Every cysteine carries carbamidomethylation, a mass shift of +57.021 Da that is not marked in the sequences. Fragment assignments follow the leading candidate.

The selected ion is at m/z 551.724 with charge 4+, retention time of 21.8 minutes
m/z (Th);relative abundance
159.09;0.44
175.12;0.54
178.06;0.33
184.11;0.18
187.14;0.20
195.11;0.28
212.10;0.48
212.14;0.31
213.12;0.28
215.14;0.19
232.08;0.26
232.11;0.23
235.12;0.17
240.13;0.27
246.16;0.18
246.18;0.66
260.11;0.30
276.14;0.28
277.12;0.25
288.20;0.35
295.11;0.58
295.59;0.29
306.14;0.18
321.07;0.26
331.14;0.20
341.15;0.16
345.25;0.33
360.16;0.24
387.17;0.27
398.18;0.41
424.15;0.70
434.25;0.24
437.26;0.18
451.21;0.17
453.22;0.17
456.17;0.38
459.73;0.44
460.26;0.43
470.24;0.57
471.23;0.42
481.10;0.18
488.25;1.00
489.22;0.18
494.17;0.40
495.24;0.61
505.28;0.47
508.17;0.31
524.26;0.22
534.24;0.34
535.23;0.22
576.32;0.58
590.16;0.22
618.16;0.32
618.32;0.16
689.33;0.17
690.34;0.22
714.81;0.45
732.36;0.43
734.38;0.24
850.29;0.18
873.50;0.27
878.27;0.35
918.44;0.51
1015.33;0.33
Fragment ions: y2 +VK at 246.18, y3 +V at 345.25, y4 +C at 505.28, y5 +A at 576.32, y7 +GT at 734.38, b2 +CC at 321.07, b3 +C at 481.10, b4 +H at 618.16, b6 +PY at 878.27, b7 +H at 1015.33, b7(2+) at 508.17, b14(2+) at 850.29, y4-17 at 488.25, a4 at 590.16, internal ACV at 331.14, internal PNE at 341.15, internal HPY at 398.18, internal PNED at 456.17
Putative peptide: CCCHPYHPNEDGTACVVK, high, 99%
Formula: C89H134N28O30S4
Calculated monoisotopic mass: 2202.8704 Da
Matched intensity: 31%
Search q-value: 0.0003
Stretches of unproven order: P5-Y6, P8-D11, G12-T13, V17-K18

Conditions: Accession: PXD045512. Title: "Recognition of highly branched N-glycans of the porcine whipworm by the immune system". Organism(s): Trichuris suis. Digestion: trypsin. Instrument: Q Exactive.